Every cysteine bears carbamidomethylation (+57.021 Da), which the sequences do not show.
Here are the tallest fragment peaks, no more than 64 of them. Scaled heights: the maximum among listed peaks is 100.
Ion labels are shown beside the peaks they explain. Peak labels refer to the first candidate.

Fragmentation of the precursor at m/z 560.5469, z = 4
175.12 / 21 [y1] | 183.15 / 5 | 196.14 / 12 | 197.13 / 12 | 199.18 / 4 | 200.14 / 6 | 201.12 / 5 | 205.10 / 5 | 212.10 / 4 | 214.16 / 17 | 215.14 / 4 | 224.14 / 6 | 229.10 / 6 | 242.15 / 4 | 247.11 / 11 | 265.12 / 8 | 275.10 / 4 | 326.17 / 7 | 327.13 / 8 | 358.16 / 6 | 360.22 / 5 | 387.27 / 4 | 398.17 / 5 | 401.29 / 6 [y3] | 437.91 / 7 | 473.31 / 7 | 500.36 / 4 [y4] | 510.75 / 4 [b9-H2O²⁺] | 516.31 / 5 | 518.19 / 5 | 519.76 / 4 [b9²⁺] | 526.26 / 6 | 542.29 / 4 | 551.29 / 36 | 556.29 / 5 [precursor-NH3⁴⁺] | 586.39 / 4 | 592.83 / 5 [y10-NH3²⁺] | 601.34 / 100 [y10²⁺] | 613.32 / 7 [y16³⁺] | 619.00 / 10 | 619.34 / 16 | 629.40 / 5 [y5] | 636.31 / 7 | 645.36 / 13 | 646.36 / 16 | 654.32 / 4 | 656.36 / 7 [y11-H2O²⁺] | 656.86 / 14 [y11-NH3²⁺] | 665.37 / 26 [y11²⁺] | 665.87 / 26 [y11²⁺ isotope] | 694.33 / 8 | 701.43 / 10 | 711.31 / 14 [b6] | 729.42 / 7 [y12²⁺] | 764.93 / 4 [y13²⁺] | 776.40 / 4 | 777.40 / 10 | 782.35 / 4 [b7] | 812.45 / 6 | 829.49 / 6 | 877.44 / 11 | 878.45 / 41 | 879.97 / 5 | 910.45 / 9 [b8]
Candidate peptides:
1. CIKPN[Ammonia-loss]DAKQPGRFDEVLIR (0.70)
2. something else (0.30)
Neutral mass: 2238.158 Da

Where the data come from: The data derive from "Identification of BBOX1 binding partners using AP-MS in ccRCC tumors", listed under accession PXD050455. The sample comes from Homo sapiens. The sample: material: cell-derived xenograft tumor; extract: HA-agarose immunoprecipitate, tryptic digest. Digestion enzyme: trypsin. Spectra were recorded on Q Exactive HF using HCD fragmentation.